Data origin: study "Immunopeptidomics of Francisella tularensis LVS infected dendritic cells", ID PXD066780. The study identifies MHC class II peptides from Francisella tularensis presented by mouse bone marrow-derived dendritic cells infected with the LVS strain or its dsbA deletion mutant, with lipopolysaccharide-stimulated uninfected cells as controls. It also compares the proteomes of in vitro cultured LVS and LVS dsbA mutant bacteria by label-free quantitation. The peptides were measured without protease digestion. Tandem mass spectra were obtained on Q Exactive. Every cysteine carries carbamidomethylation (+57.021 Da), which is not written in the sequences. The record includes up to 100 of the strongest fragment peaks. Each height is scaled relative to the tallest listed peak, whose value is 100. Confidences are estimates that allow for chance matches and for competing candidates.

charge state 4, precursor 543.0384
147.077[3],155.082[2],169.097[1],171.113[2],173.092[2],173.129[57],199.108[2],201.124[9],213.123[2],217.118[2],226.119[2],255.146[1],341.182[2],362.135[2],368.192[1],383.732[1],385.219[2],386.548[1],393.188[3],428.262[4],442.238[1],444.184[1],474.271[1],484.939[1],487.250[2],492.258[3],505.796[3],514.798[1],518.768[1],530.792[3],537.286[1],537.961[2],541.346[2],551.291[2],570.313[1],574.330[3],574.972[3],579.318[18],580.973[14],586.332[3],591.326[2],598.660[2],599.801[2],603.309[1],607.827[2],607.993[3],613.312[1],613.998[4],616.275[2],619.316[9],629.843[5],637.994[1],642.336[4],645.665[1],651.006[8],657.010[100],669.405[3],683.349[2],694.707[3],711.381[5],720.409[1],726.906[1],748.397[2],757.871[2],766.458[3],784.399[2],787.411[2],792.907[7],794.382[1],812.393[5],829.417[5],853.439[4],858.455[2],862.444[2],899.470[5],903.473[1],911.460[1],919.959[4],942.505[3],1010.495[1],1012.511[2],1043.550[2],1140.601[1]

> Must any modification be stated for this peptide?
No, none to report.

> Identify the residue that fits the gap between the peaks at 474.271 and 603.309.
A gap of 129.038 fits glutamate (E), residue mass 129.043.

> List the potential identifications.
- SILDRYYTPTISRERAVE (prob. 99%)

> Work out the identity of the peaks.
171.113	internal AV
173.129	a2
199.108	internal TP
201.124	b2
385.219	internal LDR
386.548	y10+++
474.271	y4
530.792	y9++
570.313	y10-H2O++
579.318	y10++
580.973	y14+++
603.309	y5
619.316	y15+++
629.843	y11++
657.010	y16+++
694.707	y17+++
720.409	a6
748.397	b6
784.399	y13-NH3++
792.907	y13++
829.417	y7-NH3
862.444	y14-NH3++
911.460	b7
919.959	y15-NH3++
942.505	y8-NH3
1012.511	b8
1043.550	y9-NH3
1140.601	y10-NH3